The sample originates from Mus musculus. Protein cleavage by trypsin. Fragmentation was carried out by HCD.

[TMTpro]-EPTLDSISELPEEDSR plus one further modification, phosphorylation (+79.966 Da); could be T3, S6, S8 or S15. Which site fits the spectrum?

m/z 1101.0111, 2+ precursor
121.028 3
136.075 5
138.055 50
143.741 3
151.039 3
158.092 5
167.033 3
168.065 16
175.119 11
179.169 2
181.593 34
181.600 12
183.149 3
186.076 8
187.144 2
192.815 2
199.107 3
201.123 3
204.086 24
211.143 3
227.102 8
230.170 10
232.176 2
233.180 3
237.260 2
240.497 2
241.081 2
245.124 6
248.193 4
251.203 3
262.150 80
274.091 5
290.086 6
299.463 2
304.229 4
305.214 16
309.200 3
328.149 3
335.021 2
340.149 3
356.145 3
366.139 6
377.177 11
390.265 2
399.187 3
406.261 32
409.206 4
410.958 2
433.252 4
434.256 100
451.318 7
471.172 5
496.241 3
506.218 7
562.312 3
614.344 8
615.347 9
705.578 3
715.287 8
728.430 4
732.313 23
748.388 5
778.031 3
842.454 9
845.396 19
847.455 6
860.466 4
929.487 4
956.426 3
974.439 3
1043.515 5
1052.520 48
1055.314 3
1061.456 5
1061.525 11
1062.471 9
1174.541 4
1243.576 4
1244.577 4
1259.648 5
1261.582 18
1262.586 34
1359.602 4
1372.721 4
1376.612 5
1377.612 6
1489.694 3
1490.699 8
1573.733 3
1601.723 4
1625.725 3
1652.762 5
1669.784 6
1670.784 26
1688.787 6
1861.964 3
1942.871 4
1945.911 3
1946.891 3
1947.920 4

The peptide is [TMTpro]-EPT[Phospho]LDSISELPEEDSR, with the modification on T3. Looking at y11 at 1261.582, y12 at 1376.612 and y13 at 1489.694, the match is with T3, not with S6. On the basis of y11 at 1261.582, y12 at 1376.612 and y13 at 1489.694, the site that fits is T3, not S8. What is seen for y2 at 262.150, y6 at 732.313 and y7 at 845.396 fits T3 and does not fit S15.

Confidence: near certain
Interpreted peaks:
158.092	y1-NH3
175.119	y1
183.149	internal LP-CO
199.107	internal PE-CO
201.123	internal SI
211.143	internal LP
227.102	internal PE
245.124	y2-NH3
262.150	y2
305.214	whole tag
356.145	internal PEE
377.177	y3
406.261	a1
434.256	b1
471.172	internal PEED
506.218	y4
614.344	b3-H3PO4
715.287	y6-NH3
732.313	y6
842.454	b5-H3PO4
845.396	y7
929.487	b6-H3PO4
956.426	y8-H2O
974.439	y8
1243.576	y11-H2O
1244.577	y11-H2O+i
1261.582	y11
1376.612	y12
1377.612	y12+i
1489.694	y13
1669.784	y15-H3PO4